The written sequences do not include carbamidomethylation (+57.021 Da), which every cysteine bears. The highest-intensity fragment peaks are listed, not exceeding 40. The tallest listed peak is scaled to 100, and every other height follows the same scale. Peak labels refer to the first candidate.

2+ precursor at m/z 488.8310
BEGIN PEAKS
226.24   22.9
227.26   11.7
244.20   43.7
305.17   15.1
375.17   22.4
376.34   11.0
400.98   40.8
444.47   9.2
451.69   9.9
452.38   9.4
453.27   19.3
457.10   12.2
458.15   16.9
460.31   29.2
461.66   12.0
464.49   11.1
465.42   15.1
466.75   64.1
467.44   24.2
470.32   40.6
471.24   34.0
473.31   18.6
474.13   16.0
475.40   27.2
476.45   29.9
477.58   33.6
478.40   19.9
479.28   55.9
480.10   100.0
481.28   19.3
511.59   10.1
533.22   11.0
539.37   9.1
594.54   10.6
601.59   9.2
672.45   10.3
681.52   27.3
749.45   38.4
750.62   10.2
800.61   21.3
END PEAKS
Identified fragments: y6 at 749.45; b3 at 375.17; b5 at 601.59; b4-H2O at 470.32; precursor-H2O 2+ at 480.10; y6 M+1 at 750.62
Sequence: KVFILTKK - 0.85
PTMs: none
Monoisotopic mass: 975.6481 Da
Protein's organism: Saccharomyces cerevisiae
Stretches of unproven order: K1-V2, T6-K8

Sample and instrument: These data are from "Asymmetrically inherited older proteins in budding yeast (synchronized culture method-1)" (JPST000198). Sample source (organism): Saccharomyces cerevisiae. Experimental condition: material: mother cells; treatment: alpha-factor synchronization; time: one cell cycle after G1 release; fraction: fraction 23. Digest: trypsin. Instrument used: LTQ Orbitrap. Fragment tolerance: 0.5 m/z.